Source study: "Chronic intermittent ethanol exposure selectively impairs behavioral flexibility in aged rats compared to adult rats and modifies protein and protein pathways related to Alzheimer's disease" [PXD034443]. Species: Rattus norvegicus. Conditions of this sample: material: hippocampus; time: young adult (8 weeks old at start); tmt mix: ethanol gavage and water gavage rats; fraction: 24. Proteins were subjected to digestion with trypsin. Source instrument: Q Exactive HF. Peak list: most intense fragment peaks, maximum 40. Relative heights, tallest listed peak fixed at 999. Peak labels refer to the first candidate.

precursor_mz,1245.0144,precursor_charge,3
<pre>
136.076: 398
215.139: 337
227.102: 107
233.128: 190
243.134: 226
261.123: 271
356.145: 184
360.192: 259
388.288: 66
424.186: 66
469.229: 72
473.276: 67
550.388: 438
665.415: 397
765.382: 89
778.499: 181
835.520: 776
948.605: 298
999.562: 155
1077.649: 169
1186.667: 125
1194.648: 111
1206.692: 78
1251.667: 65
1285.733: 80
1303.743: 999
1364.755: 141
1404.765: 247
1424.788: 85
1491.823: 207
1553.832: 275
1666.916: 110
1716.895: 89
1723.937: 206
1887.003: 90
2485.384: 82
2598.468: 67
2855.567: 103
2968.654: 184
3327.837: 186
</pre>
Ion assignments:
* 550.39 = y2 +K(tmtpro)V
* 665.42 = y3 +D
* 778.50 = y4 +L
* 835.52 = y5 +G
* 948.61 = y6 +L
* 1077.65 = y7 +E
* 1206.69 = y8 +E
* 1303.74 = y9 +P
* 1491.82 = y11 +ST
* 2485.38 = y20
* 2598.47 = y21 +L
* 2855.57 = y23 +QE
* 2968.65 = y24 +I
* 3327.84 = y27 +PYV
* 243.13 = b2 +EI
* 765.38 = b6
* 1404.77 = b11
* 1285.73 = y9-H2O
* 215.14 = a2
* 227.10 = int PE
* 233.13 = int YP-CO
* 261.12 = int YP
* 356.15 = int PEE
* 360.19 = int PYV
* 424.19 = int YPY
* 469.23 = int PEEL
* 473.28 = int PYVI
* 136.08 = Y immonium
Match: EIYPYVIQELRPTLNELGISTPEELGLDK(tmtpro)V (confidence 99%)
Molecular formula: C164[13C]7H275N37[15N]2O53
Precursor error: +0.4 ppm
Bonds covered: 16 of 29
Order not fixed by the main ion series: E1-I2, P4-V6, Q8-E9, P12-I19, S20-T21, K29-V30